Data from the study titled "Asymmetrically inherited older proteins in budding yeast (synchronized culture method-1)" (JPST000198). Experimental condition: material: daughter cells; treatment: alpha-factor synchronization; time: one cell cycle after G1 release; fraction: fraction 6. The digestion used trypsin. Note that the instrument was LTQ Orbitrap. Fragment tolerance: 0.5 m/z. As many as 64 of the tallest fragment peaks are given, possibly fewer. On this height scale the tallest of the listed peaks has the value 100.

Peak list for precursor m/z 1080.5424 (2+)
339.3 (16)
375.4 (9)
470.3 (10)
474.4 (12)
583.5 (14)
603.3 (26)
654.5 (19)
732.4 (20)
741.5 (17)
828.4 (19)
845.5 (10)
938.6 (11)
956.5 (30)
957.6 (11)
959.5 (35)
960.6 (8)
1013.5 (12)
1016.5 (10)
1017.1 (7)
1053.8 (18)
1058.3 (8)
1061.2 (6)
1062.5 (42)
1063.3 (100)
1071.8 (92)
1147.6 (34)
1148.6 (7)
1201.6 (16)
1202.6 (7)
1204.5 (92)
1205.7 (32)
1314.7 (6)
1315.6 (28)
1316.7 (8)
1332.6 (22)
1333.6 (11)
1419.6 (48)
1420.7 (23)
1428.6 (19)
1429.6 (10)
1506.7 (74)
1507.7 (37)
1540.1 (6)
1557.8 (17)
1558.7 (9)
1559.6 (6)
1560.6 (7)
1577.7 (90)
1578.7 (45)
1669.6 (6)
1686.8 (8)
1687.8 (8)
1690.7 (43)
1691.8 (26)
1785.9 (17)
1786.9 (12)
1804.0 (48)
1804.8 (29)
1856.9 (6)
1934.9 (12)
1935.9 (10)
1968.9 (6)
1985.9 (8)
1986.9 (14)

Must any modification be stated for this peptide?
Negative.

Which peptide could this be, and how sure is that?
KPMIIASSQGGMNIEEVAER [99%]

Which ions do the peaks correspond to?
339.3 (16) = b3-18
375.4 (9) = y3
470.3 (10) = b4
474.4 (12) = y4
583.5 (14) = b5
603.3 (26) = y5
654.5 (19) = b6
732.4 (20) = y6
741.5 (17) = b7
828.4 (19) = b8
845.5 (10) = y7
938.6 (11) = b9-18
956.5 (30) = b9
957.6 (11) = b9 isotope
959.5 (35) = y8
960.6 (8) = y8 isotope
1013.5 (12) = b10
1016.5 (10) = y19^2+
1017.1 (7) = ?
1053.8 (18) = ?
1058.3 (8) = ?
1061.2 (6) = ?
1062.5 (42) = ?
1063.3 (100) = ?
1071.8 (92) = parent-18^2+
1147.6 (34) = y10
1148.6 (7) = y10 isotope
1201.6 (16) = b12
1202.6 (7) = b12 isotope
1204.5 (92) = y11
1205.7 (32) = y11 isotope
1314.7 (6) = y12-18
1315.6 (28) = b13
1316.7 (8) = b13 isotope
1332.6 (22) = y12
1333.6 (11) = y12 isotope
1419.6 (48) = y13
1420.7 (23) = y13 isotope
1428.6 (19) = b14
1429.6 (10) = b14 isotope
1506.7 (74) = y14
1507.7 (37) = y14 isotope
1540.1 (6) = ?
1557.8 (17) = b15
1558.7 (9) = b15 isotope
1559.6 (6) = ?
1560.6 (7) = y15-17
1577.7 (90) = y15
1578.7 (45) = y15 isotope
1669.6 (6) = ?
1686.8 (8) = b16
1687.8 (8) = b16 isotope
1690.7 (43) = y16
1691.8 (26) = y16 isotope
1785.9 (17) = b17
1786.9 (12) = b17 isotope
1804.0 (48) = y17
1804.8 (29) = y17 isotope
1856.9 (6) = b18
1934.9 (12) = y18
1935.9 (10) = y18 isotope
1968.9 (6) = b19-17
1985.9 (8) = b19
1986.9 (14) = ?